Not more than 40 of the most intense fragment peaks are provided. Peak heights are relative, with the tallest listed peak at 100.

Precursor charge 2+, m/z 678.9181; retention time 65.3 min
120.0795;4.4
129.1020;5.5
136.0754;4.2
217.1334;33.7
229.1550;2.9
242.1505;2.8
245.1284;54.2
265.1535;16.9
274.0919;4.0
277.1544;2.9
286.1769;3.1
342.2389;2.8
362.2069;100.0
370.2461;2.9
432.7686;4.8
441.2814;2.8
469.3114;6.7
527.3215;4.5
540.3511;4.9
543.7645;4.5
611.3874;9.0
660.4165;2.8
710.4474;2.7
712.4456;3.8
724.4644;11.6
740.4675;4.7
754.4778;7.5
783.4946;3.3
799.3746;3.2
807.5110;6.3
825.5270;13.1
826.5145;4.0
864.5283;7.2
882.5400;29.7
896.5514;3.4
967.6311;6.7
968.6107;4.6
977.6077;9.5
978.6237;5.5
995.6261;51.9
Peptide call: VAAKVAALTGLPFV 0.99
PTMs: none; Formula: C65H109N15O16; Precursor error: +2.9 ppm; Share of listed intensity explained: 83%; From protein: Fumarate hydratase, mitochondrial (FH, P07954); Position in protein: 293-306; Species: Homo sapiens; Precursor neutral mass: 1355.822 Da
Peak identities:
265.15	y_2
362.21	y_3
242.15	b_3
370.25	b_4
469.31	b_5
540.35	b_6
611.39	b_7
724.46	b_8
825.53	b_9
882.54	b_10
995.63	b_11
807.51	b_9-H2O
864.53	b_10-H2O
432.77	b_10-H2O++
977.61	b_11-H2O
967.63	a_11
217.13	internal-PF-CO
245.13	internal-PF
286.18	internal-ALT
120.08	immonium F

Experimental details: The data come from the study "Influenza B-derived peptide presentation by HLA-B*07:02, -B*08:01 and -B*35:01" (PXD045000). Source species: Homo sapiens. The workflow contained no protease digestion step. These spectra were measured on Q Exactive.